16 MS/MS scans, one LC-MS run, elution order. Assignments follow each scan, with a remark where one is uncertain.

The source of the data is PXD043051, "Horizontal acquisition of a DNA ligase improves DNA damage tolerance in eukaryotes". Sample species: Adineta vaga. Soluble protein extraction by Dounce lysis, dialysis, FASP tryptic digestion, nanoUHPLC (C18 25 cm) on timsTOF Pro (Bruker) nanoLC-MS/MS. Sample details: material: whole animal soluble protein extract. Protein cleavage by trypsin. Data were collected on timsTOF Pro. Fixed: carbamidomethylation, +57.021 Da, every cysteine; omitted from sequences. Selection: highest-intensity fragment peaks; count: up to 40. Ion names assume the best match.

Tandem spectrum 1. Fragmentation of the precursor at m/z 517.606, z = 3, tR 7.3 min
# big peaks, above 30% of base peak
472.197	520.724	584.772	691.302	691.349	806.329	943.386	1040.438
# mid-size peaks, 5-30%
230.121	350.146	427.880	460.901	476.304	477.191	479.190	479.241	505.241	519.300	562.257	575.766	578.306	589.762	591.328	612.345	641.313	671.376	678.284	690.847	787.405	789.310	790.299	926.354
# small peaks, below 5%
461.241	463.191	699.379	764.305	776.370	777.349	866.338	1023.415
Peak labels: {"y4+": 505.241, "y5+": 562.257, "y6+": 691.302, "y7+": 806.329, "y8+": 943.386, "y8++": 472.197, "y9+": 1040.438, "y9++": 520.724, "y10++": 584.772, "y11++": 641.313, "y11+++": 427.880, "y12++": 690.847, "y12+++": 460.901, "y8-NH3+": 926.354, "y8-H2O++": 463.191, "y9-NH3+": 1023.415, "y10-H2O++": 575.766, "internal PHD": 350.146, "internal PHDE": 479.190, "y12++ isotope": 691.349}
Suggested sequence: AVVIKPHDEGSNER
Posterior probability: 0.99
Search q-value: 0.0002

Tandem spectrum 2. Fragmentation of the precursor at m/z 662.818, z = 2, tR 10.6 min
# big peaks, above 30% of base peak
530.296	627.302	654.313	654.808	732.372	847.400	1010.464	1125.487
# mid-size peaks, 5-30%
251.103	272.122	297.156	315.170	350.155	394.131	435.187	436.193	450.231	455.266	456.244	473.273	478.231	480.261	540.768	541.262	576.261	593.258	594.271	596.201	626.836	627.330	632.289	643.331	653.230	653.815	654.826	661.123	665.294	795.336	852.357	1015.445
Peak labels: {"y4+": 473.273, "y5+": 530.296, "y7+": 732.372, "y8+": 847.400, "y9+": 1010.464, "y10+": 1125.487, "y11++": 627.302, "b3+": 315.170, "b4+": 478.231, "b5+": 593.258, "b7+": 795.336, "b8+": 852.357, "y4-H2O+": 455.266, "y4-NH3+": 456.244, "y6-H2O+": 643.331, "b3-H2O+": 297.156, "parent-H2O++": 653.815}
Suggested sequence: AKDYDAMGPQTK
Posterior probability: 0.99
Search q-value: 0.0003

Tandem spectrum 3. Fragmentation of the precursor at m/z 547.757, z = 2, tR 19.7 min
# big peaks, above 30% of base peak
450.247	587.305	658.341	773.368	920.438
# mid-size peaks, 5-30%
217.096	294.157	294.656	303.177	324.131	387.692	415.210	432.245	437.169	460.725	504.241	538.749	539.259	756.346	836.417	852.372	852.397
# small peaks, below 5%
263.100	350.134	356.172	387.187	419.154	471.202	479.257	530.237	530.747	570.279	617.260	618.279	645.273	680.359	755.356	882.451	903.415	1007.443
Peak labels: {"y2+": 303.177, "y3+": 450.247, "y4+": 587.305, "y4++": 294.157, "y5+": 658.341, "y6+": 773.368, "y6++": 387.187, "y7+": 920.438, "y7++": 460.725, "y8++": 504.241, "b4+": 437.169, "b6+": 645.273, "y4-NH3+": 570.279, "y6-H2O+": 755.356, "y6-NH3+": 756.346, "y7-NH3+": 903.415, "b4-H2O+": 419.154, "parent-H2O++": 538.749, "internal DAH": 324.131, "internal SFD": 350.134, "internal AHF": 356.172, "internal FDAH": 471.202}
Suggested sequence: SSFDAHFQR
Posterior probability: 0.99
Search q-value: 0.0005

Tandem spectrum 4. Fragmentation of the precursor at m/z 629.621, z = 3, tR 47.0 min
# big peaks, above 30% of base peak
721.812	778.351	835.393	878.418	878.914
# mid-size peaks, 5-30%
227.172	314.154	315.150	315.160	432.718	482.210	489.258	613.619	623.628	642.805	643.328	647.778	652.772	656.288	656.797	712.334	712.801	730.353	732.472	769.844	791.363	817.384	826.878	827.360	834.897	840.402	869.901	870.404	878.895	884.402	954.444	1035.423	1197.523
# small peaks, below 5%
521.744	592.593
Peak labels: {"y5+": 643.328, "y6+": 730.353, "y7+": 817.384, "y8+": 954.444, "y10+": 1197.523, "y11++": 656.288, "y12++": 721.812, "y13++": 778.351, "y14++": 834.897, "y15++": 878.418, "y6-H2O+": 712.334, "y11-NH3++": 647.778, "y12-H2O++": 712.801, "y13-NH3++": 769.844, "y15-NH3++": 869.901, "b3-H2O+": 314.154, "parent-H2O+++": 623.628, "y14++ isotope": 835.393, "y15-NH3++ isotope": 870.404, "y15++ isotope": 878.914}
Suggested sequence: MSLIMNENHSSFSYAR
Posterior probability: 0.99
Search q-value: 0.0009

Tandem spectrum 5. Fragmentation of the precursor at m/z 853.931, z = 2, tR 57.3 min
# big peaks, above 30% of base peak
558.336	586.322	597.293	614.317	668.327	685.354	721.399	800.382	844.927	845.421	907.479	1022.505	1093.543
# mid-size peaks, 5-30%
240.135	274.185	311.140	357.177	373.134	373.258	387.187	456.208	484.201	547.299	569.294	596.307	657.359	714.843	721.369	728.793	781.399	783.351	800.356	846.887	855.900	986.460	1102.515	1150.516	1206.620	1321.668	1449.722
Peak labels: {"y2+": 274.185, "y3+": 373.258, "y5+": 558.336, "y6+": 721.399, "y7+": 907.479, "y8+": 1022.505, "y9+": 1093.543, "y10+": 1206.620, "y12+": 1449.722, "b3+": 387.187, "b5+": 614.317, "b6+": 685.354, "b7+": 800.382, "b8+": 986.460, "b2-H2O+": 240.135, "b4-NH3+": 484.201, "b5-H2O+": 596.307, "b5-NH3+": 597.293, "b6-NH3+": 668.327, "b7-NH3+": 783.351, "a5+": 586.322, "a6+": 657.359, "parent-H2O++": 844.927, "parent-NH3++": 845.421, "internal ENL": 357.177, "internal EEN": 373.134}
Suggested sequence: KEENLADWYGQVVR
Posterior probability: 0.99
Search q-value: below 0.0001

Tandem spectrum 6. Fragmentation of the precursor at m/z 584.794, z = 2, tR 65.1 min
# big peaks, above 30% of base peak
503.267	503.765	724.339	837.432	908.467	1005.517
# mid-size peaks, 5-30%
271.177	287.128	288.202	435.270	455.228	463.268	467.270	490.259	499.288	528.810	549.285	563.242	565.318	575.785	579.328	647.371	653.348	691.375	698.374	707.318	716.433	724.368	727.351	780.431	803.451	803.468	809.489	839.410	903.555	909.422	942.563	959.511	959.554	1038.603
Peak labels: {"y2+": 288.202, "y3+": 435.270, "y5+": 724.339, "y6+": 837.432, "y7+": 908.467, "y8+": 1005.517, "y8++": 503.267, "y2-NH3+": 271.177, "y5-NH3+": 707.318, "parent-H2O++": 575.785}
Suggested sequence: YPALCEFLR
Posterior probability: 0.99
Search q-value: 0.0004

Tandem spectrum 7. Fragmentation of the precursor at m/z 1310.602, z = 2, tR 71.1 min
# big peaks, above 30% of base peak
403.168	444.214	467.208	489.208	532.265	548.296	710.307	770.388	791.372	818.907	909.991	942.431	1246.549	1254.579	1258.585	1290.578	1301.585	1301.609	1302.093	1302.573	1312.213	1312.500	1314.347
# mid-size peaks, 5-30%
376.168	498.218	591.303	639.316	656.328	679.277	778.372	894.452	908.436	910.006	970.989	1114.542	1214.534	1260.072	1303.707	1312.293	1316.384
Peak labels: {"y7+": 791.372, "b4+": 489.208, "b7+": 770.388, "parent-H2O++": 1301.609, "parent-NH3++": 1302.093}
Suggested sequence: NPYNPIAHYDTTAEEILEACNGK
Posterior probability: 0.30
Not ruled out: NPYNPIAHYDTTAEEIIEACNGK (0.30)

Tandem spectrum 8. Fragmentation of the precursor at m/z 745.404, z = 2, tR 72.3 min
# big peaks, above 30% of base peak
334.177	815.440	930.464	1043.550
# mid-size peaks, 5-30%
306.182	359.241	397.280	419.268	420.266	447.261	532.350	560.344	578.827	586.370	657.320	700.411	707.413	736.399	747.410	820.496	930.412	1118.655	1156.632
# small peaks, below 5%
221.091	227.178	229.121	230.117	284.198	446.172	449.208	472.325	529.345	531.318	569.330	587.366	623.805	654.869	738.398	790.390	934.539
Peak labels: {"y3+": 359.241, "y4+": 472.325, "y5+": 529.345, "y6+": 586.370, "y7+": 700.411, "y8+": 815.440, "b2+": 221.091, "b7+": 790.390, "y13-H2O++": 654.869, "parent-H2O++": 736.399}
Suggested sequence: YGVLIEDNGGIALR
Posterior probability: 0.50
Not ruled out: YGLVIEDNGGIALR (0.50)

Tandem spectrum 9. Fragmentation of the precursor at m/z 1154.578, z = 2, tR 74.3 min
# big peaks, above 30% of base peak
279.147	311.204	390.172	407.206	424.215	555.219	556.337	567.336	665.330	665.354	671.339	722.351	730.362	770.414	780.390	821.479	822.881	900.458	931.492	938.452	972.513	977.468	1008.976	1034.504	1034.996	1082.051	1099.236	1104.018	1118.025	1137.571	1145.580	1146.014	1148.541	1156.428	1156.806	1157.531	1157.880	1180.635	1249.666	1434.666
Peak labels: {"y5+": 665.354, "y6+": 780.390, "y8+": 938.452, "y17++": 977.468, "b7+": 770.414, "y9-NH3+": 1034.504, "parent-H2O++": 1145.580}
Suggested sequence: LQIGCVVEDDKIGTDFLEEK
Posterior probability: 0.90
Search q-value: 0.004

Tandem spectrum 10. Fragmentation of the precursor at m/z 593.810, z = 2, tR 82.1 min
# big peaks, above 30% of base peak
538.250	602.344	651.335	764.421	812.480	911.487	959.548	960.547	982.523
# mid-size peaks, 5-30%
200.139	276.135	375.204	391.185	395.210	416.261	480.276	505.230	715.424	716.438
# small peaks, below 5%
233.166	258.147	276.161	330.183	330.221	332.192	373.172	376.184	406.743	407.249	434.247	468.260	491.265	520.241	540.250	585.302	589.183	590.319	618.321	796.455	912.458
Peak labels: {"y2+": 276.161, "y3+": 391.185, "y4+": 538.250, "y5+": 651.335, "y6+": 764.421, "y7+": 911.487, "y8+": 982.523, "b3+": 276.135, "y2-H2O+": 258.147, "y3-H2O+": 373.172, "y4-H2O+": 520.241, "parent-NH3++": 585.302, "internal LFD": 376.184, "internal LFDE": 505.230}
Suggested sequence: GFAFILFDEK
Posterior probability: 0.99
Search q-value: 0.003

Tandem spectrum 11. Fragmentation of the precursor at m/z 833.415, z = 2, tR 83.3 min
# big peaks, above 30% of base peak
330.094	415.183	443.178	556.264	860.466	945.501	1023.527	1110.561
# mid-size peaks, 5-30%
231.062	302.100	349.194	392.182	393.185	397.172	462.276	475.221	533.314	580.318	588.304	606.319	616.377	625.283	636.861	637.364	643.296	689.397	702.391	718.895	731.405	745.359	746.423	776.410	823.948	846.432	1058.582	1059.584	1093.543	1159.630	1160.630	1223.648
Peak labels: {"y3+": 349.194, "y4+": 462.276, "y5+": 533.314, "y7+": 689.397, "y8+": 746.423, "y9+": 860.466, "y10+": 1023.527, "y11+": 1110.561, "y12+": 1223.648, "b3+": 330.094, "b4+": 443.178, "b5+": 556.264, "b6+": 643.296, "y11-NH3+": 1093.543, "b6-H2O+": 625.283, "a3+": 302.100, "a4+": 415.183, "internal DD": 231.062}
Suggested sequence: (+42.01)-GDDILSYNGGVALAMK
Posterior probability: 0.99
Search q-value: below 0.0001

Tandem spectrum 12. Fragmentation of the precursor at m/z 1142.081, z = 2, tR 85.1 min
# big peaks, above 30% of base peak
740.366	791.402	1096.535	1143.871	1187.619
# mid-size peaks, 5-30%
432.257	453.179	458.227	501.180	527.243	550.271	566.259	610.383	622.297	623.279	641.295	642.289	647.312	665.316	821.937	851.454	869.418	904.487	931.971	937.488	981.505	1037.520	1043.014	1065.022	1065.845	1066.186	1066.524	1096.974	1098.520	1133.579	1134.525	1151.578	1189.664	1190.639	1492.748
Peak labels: {"y3+": 432.257, "y6+": 791.402, "y7+": 904.487, "y9+": 1187.619, "y13++": 821.937, "y15++": 931.971, "b6+": 641.295, "b7+": 740.366, "b9+": 981.505, "b10+": 1096.535, "b13+": 1492.748, "b5-H2O+": 566.259, "b6-H2O+": 623.279, "parent-NH3++": 1133.579}
Suggested sequence: SIGYYGVQIDPWLPFDKER
Posterior probability: 0.90
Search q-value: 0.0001

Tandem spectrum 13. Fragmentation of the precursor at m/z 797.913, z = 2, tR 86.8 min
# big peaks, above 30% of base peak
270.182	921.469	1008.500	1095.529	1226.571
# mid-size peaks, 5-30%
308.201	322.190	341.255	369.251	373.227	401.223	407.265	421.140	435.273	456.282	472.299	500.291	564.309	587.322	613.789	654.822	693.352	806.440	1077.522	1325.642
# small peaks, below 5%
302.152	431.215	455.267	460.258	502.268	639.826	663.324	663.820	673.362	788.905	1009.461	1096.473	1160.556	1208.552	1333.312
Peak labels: {"y2+": 322.190, "y3+": 435.273, "y4+": 564.309, "y5+": 693.352, "y6+": 806.440, "y7+": 921.469, "y8+": 1008.500, "y9+": 1095.529, "y10+": 1226.571, "y10++": 613.789, "y11+": 1325.642, "y11++": 663.324, "b3+": 270.182, "b4+": 369.251, "b5+": 500.291, "b6+": 587.322, "b11+": 1160.556, "y9-H2O+": 1077.522, "y10-H2O+": 1208.552, "a4+": 341.255, "a5+": 472.299, "parent-H2O++": 788.905, "internal MSSD": 421.140, "y11++ isotope": 663.820}
Suggested sequence: GLVVMSSDLEEIFR
Posterior probability: 0.99
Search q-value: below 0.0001

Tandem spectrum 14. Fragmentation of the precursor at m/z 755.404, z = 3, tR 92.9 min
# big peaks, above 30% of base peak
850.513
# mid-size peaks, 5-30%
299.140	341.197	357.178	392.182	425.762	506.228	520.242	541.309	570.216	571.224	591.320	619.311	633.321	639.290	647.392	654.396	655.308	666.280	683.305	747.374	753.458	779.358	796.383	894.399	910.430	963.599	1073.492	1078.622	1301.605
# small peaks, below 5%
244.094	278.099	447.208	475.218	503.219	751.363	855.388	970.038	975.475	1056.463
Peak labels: {"y3+": 341.197, "y5+": 541.309, "y6+": 654.396, "y7+": 753.458, "y8+": 850.513, "y8++": 425.762, "y9+": 963.599, "y10+": 1078.622, "b4+": 570.216, "b5+": 683.305, "b6+": 796.383, "b7+": 910.430, "b8+": 1073.492, "b10+": 1301.605, "b5-NH3+": 666.280, "b6-NH3+": 779.358, "b8-NH3+": 1056.463, "a2+": 299.140, "a5+": 655.308, "internal NE": 244.094, "internal NEL": 357.178, "internal YID": 392.182, "internal NYID": 506.228, "internal YNEL": 520.242, "internal PVLSIH": 647.392}
Suggested sequence: YYNELLNYIDIPVLSIHGK
Posterior probability: 0.99
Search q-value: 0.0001

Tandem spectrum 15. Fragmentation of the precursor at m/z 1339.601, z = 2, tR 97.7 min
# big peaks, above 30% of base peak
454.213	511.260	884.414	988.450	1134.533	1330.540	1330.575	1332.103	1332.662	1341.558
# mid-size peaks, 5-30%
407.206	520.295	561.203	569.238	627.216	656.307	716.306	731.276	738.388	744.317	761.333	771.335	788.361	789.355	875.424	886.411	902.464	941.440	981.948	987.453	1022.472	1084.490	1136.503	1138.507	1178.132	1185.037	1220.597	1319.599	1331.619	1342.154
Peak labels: {"y3+": 454.213, "y4+": 569.238, "y5+": 716.306, "y7+": 886.411, "y8+": 987.453, "y9+": 1134.533, "y18++": 1084.490, "b4+": 511.260, "b6+": 788.361, "b5-H2O+": 656.307, "b6-NH3+": 771.335, "b7-NH3+": 884.414, "b8-NH3+": 941.440, "b11-H2O+": 1330.540, "y8+ isotope": 988.450}
Suggested sequence: FYSIYNLGDDCPVFTGLFDFCK
Posterior probability: 0.90
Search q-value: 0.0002

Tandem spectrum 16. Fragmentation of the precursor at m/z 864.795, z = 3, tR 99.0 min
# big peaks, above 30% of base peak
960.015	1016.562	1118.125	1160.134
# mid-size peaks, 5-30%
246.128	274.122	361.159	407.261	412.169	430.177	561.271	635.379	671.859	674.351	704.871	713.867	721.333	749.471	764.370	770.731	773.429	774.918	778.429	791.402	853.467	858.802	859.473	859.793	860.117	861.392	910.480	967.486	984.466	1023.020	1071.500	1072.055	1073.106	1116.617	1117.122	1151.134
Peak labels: {"y3+": 407.261, "y5+": 635.379, "y13++": 774.918, "y15++": 910.480, "y16++": 960.015, "y17++": 1016.562, "y18++": 1073.106, "y19++": 1116.617, "y20++": 1160.134, "b2+": 274.122, "b3+": 361.159, "b5+": 561.271, "b6+": 674.351, "b7+": 773.429, "y20-H2O++": 1151.134, "b4-H2O+": 430.177, "a2+": 246.128, "parent-H2O+++": 858.802, "y19++ isotope": 1117.122}
Suggested sequence: CISSLLVDRPNDPITYLIDFLK
Posterior probability: 0.90
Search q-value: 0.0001